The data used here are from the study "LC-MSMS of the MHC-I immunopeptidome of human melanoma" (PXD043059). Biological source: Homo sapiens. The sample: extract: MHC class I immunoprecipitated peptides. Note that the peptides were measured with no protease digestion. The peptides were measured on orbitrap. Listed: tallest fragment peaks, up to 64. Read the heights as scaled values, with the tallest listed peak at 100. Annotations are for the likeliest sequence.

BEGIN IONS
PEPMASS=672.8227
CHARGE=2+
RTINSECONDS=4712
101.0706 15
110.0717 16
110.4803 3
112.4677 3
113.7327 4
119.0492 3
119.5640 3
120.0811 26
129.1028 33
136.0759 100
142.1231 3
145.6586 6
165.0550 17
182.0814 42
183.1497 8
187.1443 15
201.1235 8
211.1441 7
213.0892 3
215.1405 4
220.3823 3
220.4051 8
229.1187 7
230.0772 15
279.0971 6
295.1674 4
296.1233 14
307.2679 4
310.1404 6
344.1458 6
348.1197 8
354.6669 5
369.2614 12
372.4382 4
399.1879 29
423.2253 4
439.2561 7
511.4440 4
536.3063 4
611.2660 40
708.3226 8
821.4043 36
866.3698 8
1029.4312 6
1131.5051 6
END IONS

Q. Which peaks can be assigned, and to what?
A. 136.0759 [imm Y], 182.0814 [y1], 611.2660 [b6], 821.4043 [b8], 399.1879 [b4], 230.0772 [int(DN)], 296.1233 [y2], 708.3226 [b7], 201.1235 [int(LD-CO)], 183.1497 [int(PI-CO)], 229.1187 [int(LD)], 439.2561 [int(DPIL)], 211.1441 [int(PI)], 310.1404 [int(PDP)], 279.0971 [y2-NH3], 536.3063 [int(PDPIL)], 423.2253 [int(PDPI)], 213.0892 [int(PD)]

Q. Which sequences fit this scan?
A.
* PTAEPDPILDNY (high, 99%)

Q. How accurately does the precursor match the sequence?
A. The theoretical m/z is 672.8195, which gives an error of +4.7 ppm.

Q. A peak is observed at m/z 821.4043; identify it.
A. The m/z 821.4043 peak is b8, meaning the first 8 residues (PTAEPDPI), charge 1+.

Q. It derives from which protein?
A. Voltage-dependent calcium channel beta subunit-associated regulatory protein (CBARP, Q8N350), residues 34 to 45.